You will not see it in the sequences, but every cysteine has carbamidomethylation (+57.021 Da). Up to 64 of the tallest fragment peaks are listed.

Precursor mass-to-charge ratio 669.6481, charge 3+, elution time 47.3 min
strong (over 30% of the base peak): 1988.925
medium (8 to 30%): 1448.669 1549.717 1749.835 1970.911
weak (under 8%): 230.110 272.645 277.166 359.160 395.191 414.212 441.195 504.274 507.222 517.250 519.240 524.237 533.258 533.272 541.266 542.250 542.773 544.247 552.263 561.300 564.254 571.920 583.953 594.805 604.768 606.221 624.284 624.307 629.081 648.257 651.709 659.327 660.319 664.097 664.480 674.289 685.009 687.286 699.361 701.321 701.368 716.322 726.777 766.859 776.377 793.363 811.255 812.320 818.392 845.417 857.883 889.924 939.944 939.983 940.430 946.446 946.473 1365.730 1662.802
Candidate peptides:
1. QESITMAYHTFHGVETR [near certain]
Modifications: none
Calculated monoisotopic mass: 2005.9316 Da
Matched intensity: 30%
Cleavage: one end was not made by the enzyme
Residues whose order the peaks leave open: A7-H9, F11-H12, V14-R17
Fragment annotation: 230.11: a2; 414.21: y7-18^2; 441.20: b4-17; 504.27: y4; 541.27: b5-18; 542.25: b5-17; 561.30: y5; 583.95: y15^3; 659.33: y11^2; 716.32: y12-17^2; 766.86: y13-17^2; 793.36: b14-17^2; 845.42: y7; 857.88: b15-17^2; 939.94: y16^2; 946.47: y8; 1448.67: y12; 1549.72: y13; 1662.80: y14; 1749.84: y15

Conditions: In terms of species, the sample is from Flavobacterium johnsoniae. Experimental condition: medium: CYE medium. Proteolysis: trypsin. For these measurements the instrument was timsTOF Pro.